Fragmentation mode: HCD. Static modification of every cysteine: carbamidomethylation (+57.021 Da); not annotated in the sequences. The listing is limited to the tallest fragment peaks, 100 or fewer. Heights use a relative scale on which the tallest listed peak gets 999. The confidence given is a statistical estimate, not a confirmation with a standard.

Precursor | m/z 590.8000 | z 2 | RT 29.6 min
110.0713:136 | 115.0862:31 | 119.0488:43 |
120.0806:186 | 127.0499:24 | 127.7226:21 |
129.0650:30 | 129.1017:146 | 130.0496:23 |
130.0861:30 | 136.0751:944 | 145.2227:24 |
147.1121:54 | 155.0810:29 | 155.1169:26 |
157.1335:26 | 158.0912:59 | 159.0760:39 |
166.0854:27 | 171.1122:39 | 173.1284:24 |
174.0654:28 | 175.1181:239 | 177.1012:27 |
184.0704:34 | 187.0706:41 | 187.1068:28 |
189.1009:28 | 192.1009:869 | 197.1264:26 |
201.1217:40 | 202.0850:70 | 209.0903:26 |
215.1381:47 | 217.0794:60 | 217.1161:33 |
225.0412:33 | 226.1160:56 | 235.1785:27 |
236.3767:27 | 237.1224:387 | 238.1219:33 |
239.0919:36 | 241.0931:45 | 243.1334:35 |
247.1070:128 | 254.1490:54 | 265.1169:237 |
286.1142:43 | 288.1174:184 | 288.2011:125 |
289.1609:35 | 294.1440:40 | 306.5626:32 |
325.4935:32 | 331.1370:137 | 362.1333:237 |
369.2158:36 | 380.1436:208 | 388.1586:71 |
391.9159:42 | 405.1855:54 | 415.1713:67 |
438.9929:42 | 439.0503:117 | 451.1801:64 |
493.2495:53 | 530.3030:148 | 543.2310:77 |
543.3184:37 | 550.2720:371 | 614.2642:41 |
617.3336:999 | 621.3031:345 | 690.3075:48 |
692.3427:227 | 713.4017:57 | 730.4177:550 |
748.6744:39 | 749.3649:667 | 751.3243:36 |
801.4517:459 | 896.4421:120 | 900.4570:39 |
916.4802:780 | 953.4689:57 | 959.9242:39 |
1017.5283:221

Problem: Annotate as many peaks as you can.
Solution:
y1 +R 175.1181
y2 +L 288.2011
y4 +NQ 530.3030
y5 +S 617.3336
y6 +L 730.4177
y7 +A 801.4517
y8 +D 916.4802
y9 +T 1017.5283
b2 +YT 265.1169
b3 +D 380.1436
b4 +A 451.1801
y1-NH3 158.0912
b2-H2O 247.1070
b3-H2O 362.1333
a2 237.1224
internal-DA-CO 159.0760
internal-LS-CO 173.1284
internal-DA 187.0706
internal-LS 201.1217
internal-TD 217.0794
internal-TDA 288.1174
imm Y 136.0751

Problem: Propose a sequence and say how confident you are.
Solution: YTDALSNQLR
Conf.: firm

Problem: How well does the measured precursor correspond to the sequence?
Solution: Compared with the calculated m/z (590.8015), the error amounts to -2.5 ppm.

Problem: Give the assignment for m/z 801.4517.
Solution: m/z 801.4517, ion y7, the last 7 residues (ALSNQLR), charge 1+.